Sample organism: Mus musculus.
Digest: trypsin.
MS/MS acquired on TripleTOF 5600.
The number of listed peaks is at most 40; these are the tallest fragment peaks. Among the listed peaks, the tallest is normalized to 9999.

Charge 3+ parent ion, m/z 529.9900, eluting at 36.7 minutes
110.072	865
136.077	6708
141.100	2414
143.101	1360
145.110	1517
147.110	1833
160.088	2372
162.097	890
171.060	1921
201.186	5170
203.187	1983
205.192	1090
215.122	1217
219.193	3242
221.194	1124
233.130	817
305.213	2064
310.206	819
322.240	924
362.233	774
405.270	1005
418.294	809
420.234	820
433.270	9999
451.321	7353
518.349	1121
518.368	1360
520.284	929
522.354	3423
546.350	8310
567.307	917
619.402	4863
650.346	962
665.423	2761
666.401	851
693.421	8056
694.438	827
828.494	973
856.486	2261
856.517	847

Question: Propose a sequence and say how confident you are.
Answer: (+304.21)-QLFYLPAK(+304.21) (0.90)

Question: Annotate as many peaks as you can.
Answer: 136.077: immonium Y, 305.213: intact tag, 310.206: y3²⁺, 405.270: a1, 433.270: b1, 451.321: y1, 522.354: y2, 546.350: b2, 619.402: y3, 665.423: a3, 693.421: b3, 828.494: a4, 856.486: b4

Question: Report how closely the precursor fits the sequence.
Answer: Theoretical m/z 529.9955; mass error -10.3 ppm.